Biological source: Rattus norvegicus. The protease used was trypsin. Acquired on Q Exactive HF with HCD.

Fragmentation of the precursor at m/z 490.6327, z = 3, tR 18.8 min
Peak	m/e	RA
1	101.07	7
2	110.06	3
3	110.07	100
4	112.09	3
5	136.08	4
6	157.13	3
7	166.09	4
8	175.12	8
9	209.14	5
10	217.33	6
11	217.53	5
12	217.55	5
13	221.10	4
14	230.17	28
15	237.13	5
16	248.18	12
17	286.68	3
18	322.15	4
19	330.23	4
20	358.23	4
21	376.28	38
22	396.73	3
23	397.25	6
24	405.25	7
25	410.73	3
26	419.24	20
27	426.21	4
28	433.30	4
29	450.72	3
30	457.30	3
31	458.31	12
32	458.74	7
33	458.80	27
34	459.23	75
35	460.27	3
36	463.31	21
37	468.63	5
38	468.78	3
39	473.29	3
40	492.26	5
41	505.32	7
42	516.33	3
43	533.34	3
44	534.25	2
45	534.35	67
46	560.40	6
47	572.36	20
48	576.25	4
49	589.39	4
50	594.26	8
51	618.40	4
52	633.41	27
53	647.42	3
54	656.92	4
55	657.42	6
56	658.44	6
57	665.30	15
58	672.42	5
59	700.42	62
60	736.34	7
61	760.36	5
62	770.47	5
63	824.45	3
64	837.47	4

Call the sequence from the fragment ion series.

Precursor m/z = 490.6327, charge = 3+, neutral mass = 1468.876 Da.

The y-ion series, read from the C-terminus, with a start of 19.018 (water plus a proton):
y1 376.28: +357.26 = K(+229.16)
y2 463.31: +87.03 = S
y3 534.35: +71.04 = A
y4 633.41: +99.06 = V
y5 770.47: +137.06 = H
Interval from the last y ion to the full peptide (MH+): 699.41 = an unresolved gap

In the b series, reading runs from the N-terminus and begins at a proton (1.007):
b1 358.23: +357.22 = Q with the terminal +229.16
b3 572.36: +214.13 = a gap, perhaps L/I + T
b4 700.42: +128.06 = Q
b5 837.47: +137.05 = H

These steps get as far as [+229.1629]-Q(214.13 Da)QHVASK[+229.1629], leaving the gaps open.

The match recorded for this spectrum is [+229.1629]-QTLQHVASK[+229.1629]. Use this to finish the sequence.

214.13 = TL (calculated 214.132)
Total: 1468.877 Da calculated, 1468.876 Da from the precursor.

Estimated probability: 0.99
Fragment matches: immonium Q = 101.07; immonium H = 110.07; internal-HV-CO = 209.14; intact tag = 230.17; internal-HV = 237.13; a(1) = 330.23; b(1) = 358.23; y(1) = 376.28; b(5)-NH3++ = 410.73; b(5)++ = 419.24; y(2) = 463.31; b(6)++ = 468.78; y(3)-H2O = 516.33; y(3) = 534.35; b(3) = 572.36; y(4) = 633.41; a(4) = 672.42; b(4) = 700.42; y(5) = 770.47; b(5) = 837.47